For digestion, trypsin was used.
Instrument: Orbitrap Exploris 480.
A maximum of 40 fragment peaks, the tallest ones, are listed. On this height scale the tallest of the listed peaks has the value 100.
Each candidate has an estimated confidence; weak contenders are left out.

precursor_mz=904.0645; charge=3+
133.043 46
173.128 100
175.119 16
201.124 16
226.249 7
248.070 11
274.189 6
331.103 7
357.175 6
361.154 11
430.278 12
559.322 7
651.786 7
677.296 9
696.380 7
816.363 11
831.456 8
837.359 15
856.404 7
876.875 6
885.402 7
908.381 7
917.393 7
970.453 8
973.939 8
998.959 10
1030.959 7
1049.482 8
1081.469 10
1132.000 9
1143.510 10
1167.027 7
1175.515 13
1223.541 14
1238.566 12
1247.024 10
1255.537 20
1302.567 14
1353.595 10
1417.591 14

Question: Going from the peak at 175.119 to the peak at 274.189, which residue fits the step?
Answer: Observed difference: 99.070. Matching residue: valine (V). Residue mass: 99.068.

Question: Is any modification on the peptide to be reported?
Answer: Yes. Reportable: carbamidomethylation on C3, carbamidomethylation on C10, deamidation on N12, oxidation on M15 and carbamidomethylation on C17.

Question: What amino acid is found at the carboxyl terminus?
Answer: Arginine, written R.

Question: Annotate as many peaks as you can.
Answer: 175.119 -> y1; 274.189 -> y2; 430.278 -> y4; 559.322 -> y5; 696.380 -> y6; 856.404 -> y7; 970.453 -> y8; 1302.567 -> y11; 651.786 -> y11²⁺; 1417.591 -> y12; 917.393 -> y15²⁺; 973.939 -> y16²⁺; 1030.959 -> y17²⁺; 1081.469 -> y18²⁺; 1132.000 -> y19²⁺; 1175.515 -> y20²⁺; 1255.537 -> y21²⁺; 837.359 -> y21³⁺; 201.124 -> b2; 361.154 -> b3; 1238.566 -> y11-CH4SO; 1353.595 -> y12-CH4SO; 908.381 -> y15-H2O²⁺; 998.959 -> y17-CH4SO²⁺; 1049.482 -> y18-CH4SO²⁺; 1167.027 -> y20-NH3²⁺; 1223.541 -> y21-CH4SO²⁺; 1247.024 -> y21-NH3²⁺; 173.128 -> a2; 248.070 -> int C[Carbamidomethyl]S; 133.043 -> C(cam) immonium

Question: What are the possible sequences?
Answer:
* SIC[Carbamidomethyl]STTNIQC[Carbamidomethyl]KN[Deamidated]GQM[Oxidation]NC[Carbamidomethyl]HEGVVR 99%